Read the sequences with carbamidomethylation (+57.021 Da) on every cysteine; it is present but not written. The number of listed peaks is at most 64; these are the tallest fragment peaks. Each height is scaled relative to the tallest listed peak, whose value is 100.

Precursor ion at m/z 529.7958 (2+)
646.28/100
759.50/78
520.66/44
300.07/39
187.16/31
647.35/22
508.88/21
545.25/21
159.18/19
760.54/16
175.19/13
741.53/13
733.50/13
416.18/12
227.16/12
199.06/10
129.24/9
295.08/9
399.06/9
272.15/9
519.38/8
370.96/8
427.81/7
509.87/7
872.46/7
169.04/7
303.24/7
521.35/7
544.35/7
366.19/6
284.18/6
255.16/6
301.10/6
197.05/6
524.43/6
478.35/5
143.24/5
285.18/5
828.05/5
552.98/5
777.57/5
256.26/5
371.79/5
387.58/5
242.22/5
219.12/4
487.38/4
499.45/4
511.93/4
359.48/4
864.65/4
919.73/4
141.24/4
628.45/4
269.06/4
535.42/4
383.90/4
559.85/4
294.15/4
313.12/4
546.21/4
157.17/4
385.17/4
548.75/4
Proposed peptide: DAILTELQR, almost certain
Modifications: none; Formula: C45H79N13O16; Calculated mass: 1057.5768 Da; Precursor error: +0.3 ppm; Share of listed intensity explained: 57%; Cleavages seen: 7 of 8; Precursor neutral mass: 1057.577 Da; Order not shown by the fragments: D1-A2
Labelled peaks:
* 169.04 = b2-H2O
* 175.19 = y1
* 187.16 = b2
* 272.15 = a3
* 300.07 = b3
* 303.24 = y2
* 385.17 = a4
* 416.18 = y3
* 520.66 = prec-H2O++
* 545.25 = y4
* 546.21 = y4 isotope
* 646.28 = y5
* 647.35 = y5 isotope
* 759.50 = y6
* 760.54 = y6 isotope
* 872.46 = y7

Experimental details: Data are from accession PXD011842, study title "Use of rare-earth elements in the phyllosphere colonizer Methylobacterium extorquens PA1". Source species: Methylorubrum extorquens PA1. Sample details: strain: PA1; material: bacterial cells; setting: in planta (Arabidopsis thaliana phyllosphere). Digestion protease: trypsin. Acquisition details: instrument Orbitrap Fusion, fragmentation HCD. Fragment masses are of low resolution, good to about 0.5 m/z.